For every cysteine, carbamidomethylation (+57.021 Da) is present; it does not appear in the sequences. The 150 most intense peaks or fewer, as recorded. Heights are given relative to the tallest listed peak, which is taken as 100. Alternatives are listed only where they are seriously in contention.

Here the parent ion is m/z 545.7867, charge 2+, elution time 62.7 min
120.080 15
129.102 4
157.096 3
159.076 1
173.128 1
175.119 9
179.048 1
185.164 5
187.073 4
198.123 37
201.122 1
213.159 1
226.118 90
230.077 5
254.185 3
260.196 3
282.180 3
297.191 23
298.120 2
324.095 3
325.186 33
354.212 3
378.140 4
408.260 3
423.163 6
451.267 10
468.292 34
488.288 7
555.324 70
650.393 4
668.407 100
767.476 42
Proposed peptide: LT(ph)QTVAHLK
Posterior probability: 0.90
Elemental formula: C45H80N13O16P
Precursor mass error: +0.4 ppm
Intensity explained: 36%
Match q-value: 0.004
Source protein: Ubiquitin-like protein ISG15 (ISG15, P05161)
Location: 100-108
Precursor neutral mass: 1089.559 Da
Assigned peaks:
129.102: y1-H2O
260.196: y2
325.186: b3-H3PO4
423.163: b3
451.267: y4-NH3
468.292: y4
650.393: y6-H2O
668.407: y6

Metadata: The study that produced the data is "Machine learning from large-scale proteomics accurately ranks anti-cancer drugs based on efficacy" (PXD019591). Source species: Homo sapiens. Conditions of this sample: material: cancer cell line. Digestion enzyme: trypsin. Analysis was carried out on Q Exactive Plus.